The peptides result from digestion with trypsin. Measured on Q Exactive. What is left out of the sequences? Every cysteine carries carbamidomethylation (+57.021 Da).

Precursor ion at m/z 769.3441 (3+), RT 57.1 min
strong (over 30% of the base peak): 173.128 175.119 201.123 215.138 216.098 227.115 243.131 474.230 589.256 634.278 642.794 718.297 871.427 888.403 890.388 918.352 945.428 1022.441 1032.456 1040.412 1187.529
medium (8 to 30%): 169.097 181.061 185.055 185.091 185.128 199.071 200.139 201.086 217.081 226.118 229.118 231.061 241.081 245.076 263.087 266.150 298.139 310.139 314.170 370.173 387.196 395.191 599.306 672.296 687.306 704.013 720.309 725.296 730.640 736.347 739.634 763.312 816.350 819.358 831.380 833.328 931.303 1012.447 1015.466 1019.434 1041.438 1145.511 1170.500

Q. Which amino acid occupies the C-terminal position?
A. R, arginine.

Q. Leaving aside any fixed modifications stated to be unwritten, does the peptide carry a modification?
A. No, none to report.

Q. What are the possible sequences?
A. DLNKGATSQDDESGGIEDSPDR (prob. 90%)

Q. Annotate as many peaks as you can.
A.
y_6 718.30
y_4 474.23
y_9 945.43
y_10 1032.46
y_5 589.26
a_2 201.12
y_1 175.12
y_8 888.40
y_3 387.20
y_7 831.38
b_6 599.31
b_2 229.12
b_11 1145.51
y_3-NH3 370.17
b_13-H2O²⁺ 672.30

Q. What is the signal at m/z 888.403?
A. The ion observed at m/z 888.403 is y_8. It represents the last 8 residues (GIEDSPDR), charge 1+.